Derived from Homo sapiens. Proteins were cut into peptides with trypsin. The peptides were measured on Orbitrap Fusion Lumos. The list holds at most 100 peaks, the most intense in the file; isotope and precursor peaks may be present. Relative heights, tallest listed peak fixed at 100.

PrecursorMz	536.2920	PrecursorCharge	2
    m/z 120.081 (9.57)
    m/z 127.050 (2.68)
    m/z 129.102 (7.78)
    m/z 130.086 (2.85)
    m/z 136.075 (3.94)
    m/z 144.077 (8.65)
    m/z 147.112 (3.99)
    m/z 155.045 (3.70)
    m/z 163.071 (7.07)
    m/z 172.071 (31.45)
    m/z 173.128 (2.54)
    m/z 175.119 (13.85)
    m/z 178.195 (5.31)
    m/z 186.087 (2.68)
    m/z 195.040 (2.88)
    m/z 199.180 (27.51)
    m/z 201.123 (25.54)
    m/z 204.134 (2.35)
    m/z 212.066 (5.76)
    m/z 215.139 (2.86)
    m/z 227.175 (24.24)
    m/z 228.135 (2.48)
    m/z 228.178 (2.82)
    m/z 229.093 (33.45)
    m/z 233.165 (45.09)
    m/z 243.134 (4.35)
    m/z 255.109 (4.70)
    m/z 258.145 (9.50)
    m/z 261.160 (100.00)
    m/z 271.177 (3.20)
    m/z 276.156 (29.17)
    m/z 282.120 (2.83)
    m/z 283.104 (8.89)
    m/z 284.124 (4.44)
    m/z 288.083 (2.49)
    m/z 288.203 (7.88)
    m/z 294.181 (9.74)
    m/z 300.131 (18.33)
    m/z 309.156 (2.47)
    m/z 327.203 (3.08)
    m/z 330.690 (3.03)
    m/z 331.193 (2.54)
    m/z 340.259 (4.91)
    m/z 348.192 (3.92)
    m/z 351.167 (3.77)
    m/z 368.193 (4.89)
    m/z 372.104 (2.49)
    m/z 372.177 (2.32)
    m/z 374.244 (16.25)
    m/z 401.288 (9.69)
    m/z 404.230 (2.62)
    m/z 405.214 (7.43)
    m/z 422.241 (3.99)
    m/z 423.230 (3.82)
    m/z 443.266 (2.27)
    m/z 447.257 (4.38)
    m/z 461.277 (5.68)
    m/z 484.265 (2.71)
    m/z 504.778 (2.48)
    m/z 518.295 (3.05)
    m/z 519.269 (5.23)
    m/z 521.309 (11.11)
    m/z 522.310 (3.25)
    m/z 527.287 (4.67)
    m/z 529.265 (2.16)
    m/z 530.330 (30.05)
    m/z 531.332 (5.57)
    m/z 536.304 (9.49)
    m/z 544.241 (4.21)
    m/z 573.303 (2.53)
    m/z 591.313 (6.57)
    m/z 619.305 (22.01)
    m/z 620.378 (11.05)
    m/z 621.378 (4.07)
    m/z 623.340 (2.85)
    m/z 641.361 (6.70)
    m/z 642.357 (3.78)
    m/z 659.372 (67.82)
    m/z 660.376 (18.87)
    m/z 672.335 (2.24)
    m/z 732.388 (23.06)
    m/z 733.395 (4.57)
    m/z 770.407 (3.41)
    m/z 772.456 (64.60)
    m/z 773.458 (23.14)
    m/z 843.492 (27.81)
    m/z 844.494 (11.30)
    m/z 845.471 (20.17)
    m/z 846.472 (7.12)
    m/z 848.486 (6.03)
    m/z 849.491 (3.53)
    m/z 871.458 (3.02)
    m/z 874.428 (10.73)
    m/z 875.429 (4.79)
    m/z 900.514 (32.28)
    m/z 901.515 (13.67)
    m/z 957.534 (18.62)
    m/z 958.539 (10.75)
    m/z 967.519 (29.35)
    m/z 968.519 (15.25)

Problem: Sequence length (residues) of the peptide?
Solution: The peptide is 10 residues long.

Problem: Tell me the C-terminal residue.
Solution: The residue is arginine (R).

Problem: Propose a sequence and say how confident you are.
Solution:
1) NGGALEELIR: 99%

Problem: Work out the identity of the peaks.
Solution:
| m/z | ion |
|---|---|
| 144.08 | a2 |
| 155.05 | b2-NH3 |
| 172.07 | b2 |
| 175.12 | y1 |
| 186.09 | int. GGA |
| 212.07 | b3-NH3 |
| 229.09 | b3 |
| 271.18 | y2-NH3 |
| 282.12 | b4-H2O |
| 283.10 | b4-NH3 |
| 288.20 | y2 |
| 300.13 | b4 |
| 372.18 | int. LEE |
| 401.29 | y3 |
| 527.29 | precursor-H2O++ |
| 530.33 | y4 |
| 531.33 | y4 13C |
| 641.36 | y5-H2O |
| 659.37 | y5 |
| 660.38 | y5 13C |
| 772.46 | y6 |
| 773.46 | y6 13C |
| 843.49 | y7 |
| 844.49 | y7 13C |
| 900.51 | y8 |
| 901.52 | y8 13C |
| 957.53 | y9 |
| 958.54 | y9 13C |